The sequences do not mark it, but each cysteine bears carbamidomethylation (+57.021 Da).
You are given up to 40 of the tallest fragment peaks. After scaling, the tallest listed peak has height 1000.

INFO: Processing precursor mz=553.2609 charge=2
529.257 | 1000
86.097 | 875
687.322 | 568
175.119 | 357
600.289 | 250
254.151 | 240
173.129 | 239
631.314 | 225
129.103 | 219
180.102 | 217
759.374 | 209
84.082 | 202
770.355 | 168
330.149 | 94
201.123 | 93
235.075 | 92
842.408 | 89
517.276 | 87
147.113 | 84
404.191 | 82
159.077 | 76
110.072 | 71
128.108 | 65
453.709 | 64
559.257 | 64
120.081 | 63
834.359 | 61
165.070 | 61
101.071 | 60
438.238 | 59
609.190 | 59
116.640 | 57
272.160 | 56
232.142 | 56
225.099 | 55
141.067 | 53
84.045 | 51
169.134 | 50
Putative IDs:
1) ASLM[+15.9949]SAPPCR | 99%
Chemical formula: C44H76N14O15S2
Monoisotopic mass: 1104.5056 Da
Precursor mass error: +1.5 ppm
Share of listed intensity explained: 62%
Cleavages seen: 6 of 9
From protein: Myoferlin (Myof, Q69ZN7)
Precursor neutral mass: 1104.507 Da
Peak labels:
86.097  L/I immonium
141.067  b2-H2O
159.077  b2
173.129  SL-CO internal
175.119  y1
201.123  SL internal
235.075  M[+15.9949]S internal
254.151  b3-H2O
272.160  b3
529.257  y4
559.257  b6-H2O
600.289  y5
687.322  y6
834.359  y7

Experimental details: Taxon: Mus musculus. Conditions of this sample: strain: GAN-KP gastric cancer cells; material: extracellular vesicles from conditioned medium. Proteins were cut into peptides with trypsin. These spectra were measured on Q Exactive.